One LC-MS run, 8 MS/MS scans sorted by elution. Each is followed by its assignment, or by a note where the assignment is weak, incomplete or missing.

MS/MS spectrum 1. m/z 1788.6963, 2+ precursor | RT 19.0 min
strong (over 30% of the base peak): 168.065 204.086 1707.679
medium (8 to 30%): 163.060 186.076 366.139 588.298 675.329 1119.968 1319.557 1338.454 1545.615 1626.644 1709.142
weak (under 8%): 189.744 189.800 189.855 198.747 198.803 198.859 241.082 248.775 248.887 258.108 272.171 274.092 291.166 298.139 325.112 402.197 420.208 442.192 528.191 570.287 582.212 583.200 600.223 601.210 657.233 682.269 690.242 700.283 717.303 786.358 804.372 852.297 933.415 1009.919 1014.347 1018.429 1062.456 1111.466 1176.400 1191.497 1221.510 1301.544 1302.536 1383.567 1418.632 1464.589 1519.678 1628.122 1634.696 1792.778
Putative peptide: EN[Glycan:HexNAc2Hex7]GTDTVQEEEESPAEGSK [0.90]
Mods: an N-glycan of composition HexNAc2Hex7 on N2 | Theoretical neutral mass: 3575.3787 Da | Mass error: -0.2 ppm | Backbone bonds with an ion: 14 of 18 | Residues whose order the peaks leave open: E1-N2, G3-T4, G17-K19
Labelled peaks: 168.065 HexNAc-2H2O | 186.076 HexNAc-H2O | 204.086 HexNAc | 258.108 QE internal | 291.166 y3 | 298.139 PAE internal | 366.139 HexHexNAc | 402.197 y4-H2O | 420.208 y4 | 442.192 PAEGS internal | 528.191 Hex2HexNAc | 570.287 y6-H2O | 588.298 y6 | 600.223 b6-H2O | 601.210 b6-NH3 | 675.329 y7 | 700.283 b7-NH3 | 717.303 b7 | 786.358 y8-H2O | 804.372 y8 | 933.415 y9 | 1018.429 Y0^2 | 1062.456 y10 | 1119.968 Y1^2 | 1191.497 y11 | 1221.510 Y2^2 | 1301.544 y12-H2O | 1302.536 y12-NH3 | 1319.557 y12 | 1383.567 Y4^2 | 1418.632 y13 | 1464.589 Y5^2 | 1519.678 y14 | 1545.615 b14 | 1634.696 y15 | 1792.778 y17

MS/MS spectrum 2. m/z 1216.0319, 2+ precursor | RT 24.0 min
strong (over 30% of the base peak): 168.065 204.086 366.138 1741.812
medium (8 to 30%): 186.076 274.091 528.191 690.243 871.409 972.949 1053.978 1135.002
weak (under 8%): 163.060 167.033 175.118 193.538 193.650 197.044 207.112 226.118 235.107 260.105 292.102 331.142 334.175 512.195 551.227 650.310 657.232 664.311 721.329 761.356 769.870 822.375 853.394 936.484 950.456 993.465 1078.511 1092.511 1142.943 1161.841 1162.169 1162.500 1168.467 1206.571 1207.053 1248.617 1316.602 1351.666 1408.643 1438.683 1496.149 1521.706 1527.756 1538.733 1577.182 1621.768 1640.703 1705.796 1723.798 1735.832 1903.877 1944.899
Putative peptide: AYVC[Carbamidomethyl]GIQNSVSANR plus an N-glycan near 892 Da; its composition is open [0.90]
Labelled peaks: 168.065 HexNAc-2H2O | 175.118 y1 | 186.076 HexNAc-H2O | 204.086 HexNAc | 207.112 a2 | 235.107 b2 | 260.105 VC[Carbamidomethyl] internal | 331.142 C[Carbamidomethyl]GI internal | 334.175 b3 | 366.138 HexHexNAc | 528.191 Hex2HexNAc | 551.227 b5 | 664.311 b6 | 769.870 Y0^2 | 871.409 Y1^2 | 972.949 Y2^2 | 1053.978 Y3^2 | 1092.511 b10 | 1135.002 Y4^2 | 1538.733 Y0 | 1741.812 Y1 | 1944.899 Y2

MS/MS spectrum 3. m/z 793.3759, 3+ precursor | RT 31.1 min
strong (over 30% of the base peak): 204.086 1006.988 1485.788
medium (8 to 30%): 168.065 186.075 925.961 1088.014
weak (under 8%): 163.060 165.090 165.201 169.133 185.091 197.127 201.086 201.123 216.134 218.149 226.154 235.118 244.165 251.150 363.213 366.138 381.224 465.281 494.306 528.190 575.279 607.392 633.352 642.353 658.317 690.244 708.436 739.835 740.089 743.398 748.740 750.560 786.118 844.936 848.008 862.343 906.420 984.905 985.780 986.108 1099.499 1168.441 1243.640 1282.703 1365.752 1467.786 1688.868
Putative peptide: AEFN[Glycan:HexNAc3Hex3]ITLIHPK [0.90]
Mods: an N-glycan of composition HexNAc3Hex3 on N4 | Theoretical neutral mass: 2377.1047 Da | Mass error: +0.5 ppm | Backbone bonds with an ion: 6 of 10 | Residues whose order the peaks leave open: A1-E2, F3-I5, P10-K11
Labelled peaks: 168.065 HexNAc-2H2O | 186.075 HexNAc-H2O | 201.086 b2 | 204.086 HexNAc | 226.154 y2-H2O | 235.118 HP internal | 244.165 y2 | 251.150 IH internal | 363.213 y3-H2O | 366.138 HexHexNAc | 381.224 y3 | 465.281 TLIH internal | 494.306 y4 | 528.190 Hex2HexNAc | 575.279 b5 | 607.392 y5 | 658.317 b6-H2O | 708.436 y6 | 743.398 Y1^2 | 844.936 Y2^2 | 925.961 Y3^2 | 1006.988 Y4^2 | 1088.014 Y5^2 | 1282.703 Y0 | 1485.788 Y1 | 1688.868 Y2

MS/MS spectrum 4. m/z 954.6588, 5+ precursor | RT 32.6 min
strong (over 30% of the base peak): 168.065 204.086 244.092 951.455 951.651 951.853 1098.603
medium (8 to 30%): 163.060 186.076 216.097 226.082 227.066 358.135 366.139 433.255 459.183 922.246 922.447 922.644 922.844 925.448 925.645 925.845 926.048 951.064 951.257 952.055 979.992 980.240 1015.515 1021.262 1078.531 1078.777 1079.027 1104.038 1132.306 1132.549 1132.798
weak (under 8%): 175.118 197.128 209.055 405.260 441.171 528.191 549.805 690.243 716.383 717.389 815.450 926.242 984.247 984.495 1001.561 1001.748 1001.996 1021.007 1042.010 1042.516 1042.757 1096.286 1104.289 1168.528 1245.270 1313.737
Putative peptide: DQNTPVVHPPPTPGSC[Carbamidomethyl]GHGGVVN[Glycan:HexNAc2Hex3Fuc1]ISKPSVVQLNWR [0.90]
Mods: carbamidomethylation on C16 and an N-glycan of composition HexNAc2Hex3Fuc1 on N23 | Theoretical neutral mass: 4768.2549 Da | Mass error: +0.6 ppm | Backbone bonds with an ion: 8 of 34 | Residues whose order the peaks leave open: D1-Q2, P5-I24, S25-K26, P27-V29, Q31-W34
Labelled peaks: 168.065 HexNAc-2H2O | 175.118 y1 | 186.076 HexNAc-H2O | 197.128 PV internal | 204.086 HexNAc | 216.097 a2 | 226.082 b2-H2O | 227.066 b2-NH3 | 244.092 b2 | 358.135 b3 | 366.139 HexHexNAc | 433.255 PVVH internal | 441.171 b4-H2O | 459.183 b4 | 528.191 Hex2HexNAc | 549.805 y9^2 | 716.383 y5 | 815.450 y6 | 925.448 Y5^5 | 925.645 Y5^5 13C | 925.845 Y5^5 13C2 | 926.048 Y5^5 13C3 | 984.247 Y1^4 | 984.495 Y1^4 13C | 1098.603 y9 | 1313.737 y11

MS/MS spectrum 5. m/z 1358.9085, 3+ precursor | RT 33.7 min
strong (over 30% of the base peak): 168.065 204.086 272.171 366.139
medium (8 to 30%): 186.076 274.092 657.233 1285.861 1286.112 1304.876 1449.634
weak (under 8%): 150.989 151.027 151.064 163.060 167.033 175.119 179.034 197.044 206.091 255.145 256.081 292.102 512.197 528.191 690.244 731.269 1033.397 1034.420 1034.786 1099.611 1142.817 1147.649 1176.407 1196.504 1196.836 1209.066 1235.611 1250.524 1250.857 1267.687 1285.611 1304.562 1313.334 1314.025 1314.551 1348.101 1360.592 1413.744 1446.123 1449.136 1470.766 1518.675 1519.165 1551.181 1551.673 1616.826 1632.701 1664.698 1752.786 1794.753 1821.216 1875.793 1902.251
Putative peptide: no peptide assigned

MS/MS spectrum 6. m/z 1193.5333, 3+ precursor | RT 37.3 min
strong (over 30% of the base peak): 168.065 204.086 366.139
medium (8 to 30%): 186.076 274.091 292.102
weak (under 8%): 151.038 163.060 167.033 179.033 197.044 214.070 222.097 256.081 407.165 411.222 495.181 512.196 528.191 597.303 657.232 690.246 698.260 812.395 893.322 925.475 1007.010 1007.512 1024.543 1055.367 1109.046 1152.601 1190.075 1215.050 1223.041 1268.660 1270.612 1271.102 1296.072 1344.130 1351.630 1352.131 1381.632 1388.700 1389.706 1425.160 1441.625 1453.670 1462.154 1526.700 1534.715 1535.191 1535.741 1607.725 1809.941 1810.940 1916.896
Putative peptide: LNDTTLQVLNTWYTK, glycosylated (about 1769 Da of glycan, composition uncertain) [0.90]
Labelled peaks: 168.065 HexNAc-2H2O | 186.076 HexNAc-H2O | 204.086 HexNAc | 366.139 HexHexNAc | 411.222 y3 | 512.196 HexHexNAcFuc | 528.191 Hex2HexNAc | 597.303 y4 | 812.395 y6 | 925.475 y7 | 1007.010 Y1^2 | 1007.512 y8-NH3 | 1024.543 y8 | 1152.601 y9 | 1270.612 Y4^2 | 1351.630 Y5^2 | 1352.131 Y5^2 13C | 1809.941 Y0 | 1810.940 Y0 13C

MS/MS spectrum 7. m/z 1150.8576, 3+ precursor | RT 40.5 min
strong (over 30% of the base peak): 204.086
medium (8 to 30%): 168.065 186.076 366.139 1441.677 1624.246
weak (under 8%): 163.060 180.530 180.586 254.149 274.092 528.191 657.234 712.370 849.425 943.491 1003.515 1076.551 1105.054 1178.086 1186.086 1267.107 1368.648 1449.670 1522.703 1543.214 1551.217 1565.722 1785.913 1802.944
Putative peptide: LSALDNLLN[Glycan:HexNAc5Hex3Fuc1]HSSMFLK [0.90]
Mods: an N-glycan of composition HexNAc5Hex3Fuc1 on N9 | Theoretical neutral mass: 3449.5529 Da | Mass error: -0.6 ppm | Backbone bonds with an ion: 3 of 15 | Residues whose order the peaks leave open: L1-L7, L8-N9, S11-K16
Labelled peaks: 168.065 HexNAc-2H2O | 186.076 HexNAc-H2O | 204.086 HexNAc | 254.149 b3-H2O | 366.139 HexHexNAc | 528.191 Hex2HexNAc | 712.370 y6 | 849.425 y7 | 1003.515 Y1^2 | 1076.551 y9 | 1105.054 Y2^2 | 1178.086 Y2+Fuc^2 | 1186.086 Y3^2 | 1267.107 Y4^2 | 1802.944 Y0

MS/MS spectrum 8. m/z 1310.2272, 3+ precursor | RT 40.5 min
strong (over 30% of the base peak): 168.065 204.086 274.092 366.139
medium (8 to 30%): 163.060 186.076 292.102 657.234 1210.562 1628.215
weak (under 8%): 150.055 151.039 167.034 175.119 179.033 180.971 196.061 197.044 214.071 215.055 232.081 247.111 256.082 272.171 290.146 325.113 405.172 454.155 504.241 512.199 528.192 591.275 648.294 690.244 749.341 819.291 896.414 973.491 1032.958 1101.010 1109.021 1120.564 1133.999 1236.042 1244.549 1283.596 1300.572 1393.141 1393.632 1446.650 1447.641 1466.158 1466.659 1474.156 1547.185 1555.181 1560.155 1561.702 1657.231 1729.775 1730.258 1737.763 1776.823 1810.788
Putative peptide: SLGSGGSVSQLFSNFTGSVDDR carrying about 1712 Da of N-glycan of unsettled composition [0.90]
Labelled peaks: 168.065 HexNAc-2H2O | 175.119 y1 | 186.076 HexNAc-H2O | 204.086 HexNAc | 290.146 y2 | 366.139 HexHexNAc | 405.172 y3 | 504.241 y4 | 512.199 HexHexNAcFuc | 528.192 Hex2HexNAc | 591.275 y5 | 648.294 y6 | 749.341 y7 | 896.414 y8 | 973.491 b11 | 1109.021 Y0^2 | 1120.564 b12 | 1210.562 Y1^2 | 1244.549 y11 | 1283.596 Y1+Fuc^2 | 1393.141 Y3^2 | 1393.632 Y3^2 13C | 1474.156 Y4^2 | 1555.181 Y5^2

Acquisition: The protein sample was treated with trypsin for digestion. Precursor fragmentation: HCD.